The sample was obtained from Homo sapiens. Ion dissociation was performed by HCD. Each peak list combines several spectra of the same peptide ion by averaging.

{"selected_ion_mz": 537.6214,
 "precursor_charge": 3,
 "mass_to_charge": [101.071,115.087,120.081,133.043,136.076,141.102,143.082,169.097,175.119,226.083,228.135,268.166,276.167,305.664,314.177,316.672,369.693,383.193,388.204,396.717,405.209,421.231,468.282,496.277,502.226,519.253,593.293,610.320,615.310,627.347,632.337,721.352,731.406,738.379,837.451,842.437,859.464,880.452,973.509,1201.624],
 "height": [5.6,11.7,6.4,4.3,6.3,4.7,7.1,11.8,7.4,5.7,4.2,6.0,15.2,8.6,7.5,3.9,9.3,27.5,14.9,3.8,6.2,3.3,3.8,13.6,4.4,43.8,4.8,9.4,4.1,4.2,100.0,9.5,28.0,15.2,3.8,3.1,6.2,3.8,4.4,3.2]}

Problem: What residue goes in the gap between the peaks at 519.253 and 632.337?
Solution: Between the peaks lies a gap of 113.084, matching leucine or isoleucine (L/I), for which the residue mass is 113.084.

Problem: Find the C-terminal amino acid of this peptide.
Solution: Arginine, written R.

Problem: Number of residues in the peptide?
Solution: Residues: 15.

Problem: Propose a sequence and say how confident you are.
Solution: AAPAVDLNQVLNETR
Confidence: very high, 99%

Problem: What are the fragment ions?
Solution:
- y(5)+, 632.337
- y(4)+, 519.253
- y(6)+, 731.406
- internal PAVD, 383.193
- y(2)+, 276.167
- internal PAVDL, 496.277
- internal AP, 169.097
- a(2)+, 115.087
- internal PAVDLN, 610.320
- y(1)+, 175.119
- b(2)+, 143.082
- y(7)+, 859.464
- y(3)+, 405.209
- internal PAV, 268.166
- imm(Q), 101.071
- internal AP-CO, 141.102
- y(4)-NH3+, 502.226
- y(8)+, 973.509
- internal LN, 228.135
- y(5)-NH3+, 615.310
- y(5)++, 316.672
- b(9)+, 880.452
- y(7)-H2O++, 421.231
- y(10)+, 1201.624
- y(7)-NH3+, 842.437

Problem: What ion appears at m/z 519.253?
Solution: m/z 519.253 is assigned as y(4)+, that is, the last 4 residues (NETR), charge 1+.

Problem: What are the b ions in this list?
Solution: b2 and b9.